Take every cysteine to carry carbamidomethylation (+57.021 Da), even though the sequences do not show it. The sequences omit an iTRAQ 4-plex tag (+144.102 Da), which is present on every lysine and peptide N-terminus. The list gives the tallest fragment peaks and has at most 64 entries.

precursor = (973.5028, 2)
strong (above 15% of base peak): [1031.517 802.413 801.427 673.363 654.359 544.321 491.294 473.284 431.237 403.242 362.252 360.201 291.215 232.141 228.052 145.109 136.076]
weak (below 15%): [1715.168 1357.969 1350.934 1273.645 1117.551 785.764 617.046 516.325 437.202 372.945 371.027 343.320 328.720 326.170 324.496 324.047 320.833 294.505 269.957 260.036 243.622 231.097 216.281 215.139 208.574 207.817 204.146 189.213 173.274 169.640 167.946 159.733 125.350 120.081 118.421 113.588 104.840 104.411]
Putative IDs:
1. SQALEELTEFYEAK (very strong, 99%)
Calculated mass: 1944.9924 Da; Precursor mass error: -0.7 ppm; Share of listed intensity explained: 71%; Cleavages seen: 12 of 13; Observed mass: 1944.991 Da; Order not fixed by the main ion series: T8-E9
Fragment assignments: b3 (431.237) | y1 (291.215) | y2 (362.252) | b6 (802.413) | b2 (360.201) | y4 (654.359) | b4 (544.321) | y5 (801.427) | b5 (673.363) | y3 (491.294) | a3 (403.242) | b1 (232.141) | whole tag (145.109) | y7 (1031.517) | y3-H2O (473.284) | immonium Y (136.076) | int. TE (231.097) | a4 (516.325) | y9 (1273.645) | immonium F (120.081) | a1 (204.146) | int. LT (215.139)

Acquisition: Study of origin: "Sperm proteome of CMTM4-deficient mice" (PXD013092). The analysed material came from Mus musculus. The digestion used trypsin. The mass spectrometer was Q Exactive.